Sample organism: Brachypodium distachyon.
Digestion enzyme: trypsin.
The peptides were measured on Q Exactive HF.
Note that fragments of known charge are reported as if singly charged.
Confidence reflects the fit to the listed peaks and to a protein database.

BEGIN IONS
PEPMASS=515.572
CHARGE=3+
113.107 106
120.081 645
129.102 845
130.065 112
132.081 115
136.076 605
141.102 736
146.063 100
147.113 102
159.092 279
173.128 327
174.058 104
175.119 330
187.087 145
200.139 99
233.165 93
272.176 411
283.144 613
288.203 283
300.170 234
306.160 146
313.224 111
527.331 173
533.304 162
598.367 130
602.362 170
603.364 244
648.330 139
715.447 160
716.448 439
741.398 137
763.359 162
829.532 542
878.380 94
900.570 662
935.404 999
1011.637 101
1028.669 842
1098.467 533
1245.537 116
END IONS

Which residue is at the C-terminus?
The residue is arginine (R).

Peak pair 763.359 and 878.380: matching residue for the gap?
The gap equals 115.021 and corresponds to aspartate (D), which has a residue mass of 115.027.

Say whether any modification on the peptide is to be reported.
No modifications to list.

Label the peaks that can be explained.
{"imm F": 120.081, "imm Y": 136.076, "imm W": 159.092, "y1": 175.119, "a2": 272.176, "b2": 300.170, "y4": 533.304, "y5": 648.330, "y6": 763.359, "y7": 878.380, "y8": 935.404, "y9": 1098.467, "y10": 1245.537}

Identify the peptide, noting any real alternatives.
IWFYGDDDTKER
Match probability: 98%